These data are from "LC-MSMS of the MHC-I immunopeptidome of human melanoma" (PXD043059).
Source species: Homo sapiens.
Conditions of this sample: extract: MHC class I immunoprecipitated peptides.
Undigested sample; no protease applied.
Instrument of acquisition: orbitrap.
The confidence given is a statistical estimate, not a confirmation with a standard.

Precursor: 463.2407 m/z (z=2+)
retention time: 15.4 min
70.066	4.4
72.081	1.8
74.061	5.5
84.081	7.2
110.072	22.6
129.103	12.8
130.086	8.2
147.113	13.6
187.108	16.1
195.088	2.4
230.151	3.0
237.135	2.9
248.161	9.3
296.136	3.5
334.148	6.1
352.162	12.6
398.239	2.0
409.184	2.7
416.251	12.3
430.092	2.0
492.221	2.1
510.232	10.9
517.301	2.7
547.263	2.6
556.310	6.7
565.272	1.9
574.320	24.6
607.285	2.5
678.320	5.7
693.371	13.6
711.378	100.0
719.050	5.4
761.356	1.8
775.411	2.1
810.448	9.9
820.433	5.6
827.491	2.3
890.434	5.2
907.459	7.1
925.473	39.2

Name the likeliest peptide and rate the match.
1. DVHGTPATK, 0.99

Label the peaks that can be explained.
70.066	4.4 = P immonium
72.081	1.8 = V immonium
74.061	5.5 = T immonium
84.081	7.2 = K-NH3 immonium
110.072	22.6 = H immonium
129.103	12.8 = y1-H2O
130.086	8.2 = y1-NH3
147.113	13.6 = y1
187.108	16.1 = a2
195.088	2.4 = internal HG
230.151	3.0 = y2-H2O
237.135	2.9 = internal VH
248.161	9.3 = y2
296.136	3.5 = internal HGT
334.148	6.1 = b3-H2O
352.162	12.6 = b3
398.239	2.0 = y4-H2O
409.184	2.7 = b4
416.251	12.3 = y4
430.092	2.0 = none
492.221	2.1 = b5-H2O
510.232	10.9 = b5
517.301	2.7 = y5
547.263	2.6 = none
556.310	6.7 = y6-H2O
565.272	1.9 = none
574.320	24.6 = y6
607.285	2.5 = b6
678.320	5.7 = b7
693.371	13.6 = y7-H2O
711.378	100.0 = y7
719.050	5.4 = none
761.356	1.8 = b8-H2O
775.411	2.1 = none
810.448	9.9 = y8
820.433	5.6 = none
827.491	2.3 = none
890.434	5.2 = none
907.459	7.1 = none
925.473	39.2 = precursor

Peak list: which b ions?
b3, b4, b5, b6 and b7.

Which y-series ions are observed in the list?
y1, y2, y4, y5, y6, y7 and y8.

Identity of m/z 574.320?
m/z 574.320 represents y6, namely the last 6 residues (GTPATK), charge 1+.